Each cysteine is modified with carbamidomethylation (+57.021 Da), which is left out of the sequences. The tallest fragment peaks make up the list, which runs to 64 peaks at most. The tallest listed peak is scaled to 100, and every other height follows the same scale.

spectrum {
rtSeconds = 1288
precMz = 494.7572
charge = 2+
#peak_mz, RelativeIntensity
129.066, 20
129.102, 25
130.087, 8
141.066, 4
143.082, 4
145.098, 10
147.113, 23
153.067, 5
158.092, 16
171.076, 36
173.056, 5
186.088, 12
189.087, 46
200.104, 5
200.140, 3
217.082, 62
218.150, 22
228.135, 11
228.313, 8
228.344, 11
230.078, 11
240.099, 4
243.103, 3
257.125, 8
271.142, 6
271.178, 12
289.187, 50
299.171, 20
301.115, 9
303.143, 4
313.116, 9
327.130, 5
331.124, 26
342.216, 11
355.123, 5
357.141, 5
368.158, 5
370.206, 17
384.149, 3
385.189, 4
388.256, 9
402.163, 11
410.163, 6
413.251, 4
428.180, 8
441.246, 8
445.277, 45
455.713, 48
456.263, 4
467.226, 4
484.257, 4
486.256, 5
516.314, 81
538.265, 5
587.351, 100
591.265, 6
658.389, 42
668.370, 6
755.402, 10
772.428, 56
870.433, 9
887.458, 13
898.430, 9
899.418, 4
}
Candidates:
1. TDNAAAGVAAK: very high, 99%
Modifications: none
Share of listed intensity explained: 75%
Backbone bonds with an ion: 10 of 10
Species: Kingella kingae
Neutral mass: 987.500 Da
Order taken from the database: none
Marked peaks:
129.066  internal-AG
129.102  y1-H2O
130.087  y1-NH3
143.082  internal-AA
147.113  y1
158.092  internal-NA-CO
186.088  internal-NA
189.087  a2
200.104  internal-AAG
200.140  y2-H2O
217.082  b2
218.150  y2
228.135  internal-AGV
230.078  internal-DN
257.125  internal-NAA
271.142  internal-AAAG
271.178  y3-H2O
289.187  y3
299.171  internal-AAGV
301.115  internal-DNA
313.116  b3-H2O
331.124  b3
384.149  b4-H2O
388.256  y4
402.163  b4
445.277  y5
516.314  y6
587.351  y7
658.389  y8
755.402  y9-NH3
772.428  y9
870.433  y10-NH3
887.458  y10

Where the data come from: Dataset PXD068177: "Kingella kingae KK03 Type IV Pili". organism=Kingella kingae PYKK081. Proteomic identification of proteins in purified type IV pili from wild-type Kingella kingae strain KK03, used to find the minor pilins that make up the pilus. A single pilus preparation was analysed; the rest of the study used genetics, adherence, motility and transformation assays. Conditions of this sample: strain: KK03; genotype: wild type; material: purified type IV pili; medium: chocolate agar. Peptides were produced with trypsin as the protease. Measurements were performed with Orbitrap Exploris 480 as the instrument.